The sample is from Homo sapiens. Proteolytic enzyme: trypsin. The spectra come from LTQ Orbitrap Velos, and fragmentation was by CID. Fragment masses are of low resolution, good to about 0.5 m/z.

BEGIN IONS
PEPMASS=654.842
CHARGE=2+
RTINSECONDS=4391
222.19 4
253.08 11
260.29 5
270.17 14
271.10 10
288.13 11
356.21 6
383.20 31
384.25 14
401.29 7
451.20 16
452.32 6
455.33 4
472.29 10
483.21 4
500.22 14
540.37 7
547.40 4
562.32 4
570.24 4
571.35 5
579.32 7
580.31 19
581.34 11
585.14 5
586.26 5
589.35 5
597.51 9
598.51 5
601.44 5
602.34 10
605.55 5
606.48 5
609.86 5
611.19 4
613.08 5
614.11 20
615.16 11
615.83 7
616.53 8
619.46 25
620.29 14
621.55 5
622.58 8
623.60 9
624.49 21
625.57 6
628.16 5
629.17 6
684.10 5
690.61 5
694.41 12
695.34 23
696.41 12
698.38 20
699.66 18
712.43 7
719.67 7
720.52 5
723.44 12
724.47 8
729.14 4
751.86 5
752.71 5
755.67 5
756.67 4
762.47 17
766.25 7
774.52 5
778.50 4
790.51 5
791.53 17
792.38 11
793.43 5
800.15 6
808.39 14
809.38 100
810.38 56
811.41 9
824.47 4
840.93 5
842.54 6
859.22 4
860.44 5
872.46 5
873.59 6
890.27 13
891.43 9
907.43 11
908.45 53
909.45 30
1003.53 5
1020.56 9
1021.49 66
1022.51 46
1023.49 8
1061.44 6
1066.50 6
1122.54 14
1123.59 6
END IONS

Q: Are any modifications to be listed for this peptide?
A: Yes, report a SILAC label on K11.

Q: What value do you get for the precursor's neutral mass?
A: From (m/z − 1.00728) × 2 we get 1307.669 Da.

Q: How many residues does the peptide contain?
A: It contains 11 residues.

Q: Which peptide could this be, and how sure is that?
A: WTLVNDETQAK(+4.03), 0.99

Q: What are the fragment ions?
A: 809.38 y(7), 1021.49 y(9), 810.38 y(7) 13C, 908.45 y(8), 1022.51 y(9) 13C, 383.20 b(3)-H2O, 909.45 y(8) 13C, 695.34 y(6), 580.31 y(5), 451.20 y(4), 1122.54 y(10), 270.17 b(2)-H2O, 500.22 b(4), 696.41 y(6) 13C, 288.13 b(2), 472.29 a(4), 401.29 b(3), 452.32 y(4) 13C, 1123.59 y(10) 13C, 586.26 a(5), 1003.53 y(9)-H2O, 222.19 y(2)

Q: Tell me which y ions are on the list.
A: y2, y4, y5, y6, y7, y8, y9 and y10.

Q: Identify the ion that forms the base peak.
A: Identity of m/z 809.38: y(7) - the last 7 residues (NDETQAK), charge 1+.